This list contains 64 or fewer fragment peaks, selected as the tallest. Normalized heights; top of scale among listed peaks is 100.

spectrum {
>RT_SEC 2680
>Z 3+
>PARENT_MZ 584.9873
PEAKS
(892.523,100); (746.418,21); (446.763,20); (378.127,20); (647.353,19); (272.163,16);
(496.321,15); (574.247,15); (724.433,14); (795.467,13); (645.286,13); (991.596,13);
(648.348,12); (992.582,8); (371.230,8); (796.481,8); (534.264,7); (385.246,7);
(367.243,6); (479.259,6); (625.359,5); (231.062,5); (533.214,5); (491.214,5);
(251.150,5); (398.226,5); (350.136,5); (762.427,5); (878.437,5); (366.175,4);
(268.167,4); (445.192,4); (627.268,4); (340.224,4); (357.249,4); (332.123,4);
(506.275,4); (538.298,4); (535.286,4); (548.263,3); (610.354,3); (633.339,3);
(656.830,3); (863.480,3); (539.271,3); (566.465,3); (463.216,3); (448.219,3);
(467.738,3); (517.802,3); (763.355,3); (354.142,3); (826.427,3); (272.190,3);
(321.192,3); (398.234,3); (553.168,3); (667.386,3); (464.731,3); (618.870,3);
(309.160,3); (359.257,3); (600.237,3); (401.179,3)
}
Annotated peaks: 359.26 (y3 +LVK), 496.32 (y4 +H), 625.36 (y5 +E), 724.43 (y6 +V), 795.47 (y7 +A), 398.23 (y7++), 892.52 (y8 +P), 446.76 (y8++), 991.60 (y9 +V), 231.06 (b2 +DD), 378.13 (b3 +F), 491.21 (b4 +L), 574.25 (b5-H2O), 645.29 (b6-H2O), 350.14 (a3), 463.22 (a4), 251.15 (internal-HL), 366.18 (internal-VEH), 371.23 (internal-TAVV), 479.26 (internal-VEHL), 534.26 (internal-PAVEH)
Best hit: DDFLTAVVPAVEHLVK
Match probability: 99%
Mods: none
Chemical formula: C81H129N19O24
Cleavages seen: 10 of 15
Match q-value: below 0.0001

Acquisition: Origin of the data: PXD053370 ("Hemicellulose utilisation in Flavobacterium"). Derived from Flavobacterium sp. F52. Sample conditions: strain: DSM2064 (UW101); material: whole cells; medium: minimal A medium with xyloglucan. The digesting enzyme was trypsin. MS instrument: Orbitrap Fusion.